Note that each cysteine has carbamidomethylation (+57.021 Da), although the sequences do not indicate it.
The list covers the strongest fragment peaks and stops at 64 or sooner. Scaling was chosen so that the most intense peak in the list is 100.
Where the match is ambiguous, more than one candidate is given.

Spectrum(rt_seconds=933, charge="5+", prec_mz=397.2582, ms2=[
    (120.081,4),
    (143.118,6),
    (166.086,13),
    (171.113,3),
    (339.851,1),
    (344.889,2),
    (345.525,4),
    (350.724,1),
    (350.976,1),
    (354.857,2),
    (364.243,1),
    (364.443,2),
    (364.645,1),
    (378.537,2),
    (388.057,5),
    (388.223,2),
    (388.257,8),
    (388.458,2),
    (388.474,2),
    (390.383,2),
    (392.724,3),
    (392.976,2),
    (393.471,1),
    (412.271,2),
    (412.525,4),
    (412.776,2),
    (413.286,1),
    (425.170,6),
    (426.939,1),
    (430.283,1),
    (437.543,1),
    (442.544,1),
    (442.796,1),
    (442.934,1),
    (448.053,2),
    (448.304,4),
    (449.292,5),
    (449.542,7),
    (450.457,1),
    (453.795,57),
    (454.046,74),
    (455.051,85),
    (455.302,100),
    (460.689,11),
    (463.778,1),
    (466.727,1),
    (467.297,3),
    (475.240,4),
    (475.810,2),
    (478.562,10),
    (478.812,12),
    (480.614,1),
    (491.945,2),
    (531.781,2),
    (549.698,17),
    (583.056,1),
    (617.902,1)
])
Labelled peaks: y1 +F = 166.086 | y10 3+ = 344.889 | y14 3+ = 467.297 | b2 +AV = 171.113 | b5 +GVK = 455.302 | b10 2+ = 475.810 | a2 = 143.118 | int. GVKK = 413.286 | F immonium = 120.081
Call: AVGVKKPAAKGAAKKKALVF
Chance of being right: 90%
Other possibilities: none found
Elemental formula: C93H164N26O21; Monoisotopic mass: 1981.2564 Da; Source protein: Large ribosomal subunit protein eL22 (CHLRE_07g357850v5, A8JI94); Protein's organism: Chlamydomonas reinhardtii

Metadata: organism=Chlamydomonas reinhardtii. Sample conditions: run type: fraction series; strain: UTEX 90; material: whole-cell native extract; treatment: DSSO crosslinking (0.5 mM, 1 hour); extract: size exclusion chromatography fraction of native extract; fraction: SEC fraction 16. The proteins had been digested by chymotrypsin. Mass spectrometer Orbitrap Fusion Lumos, fragmentation CID.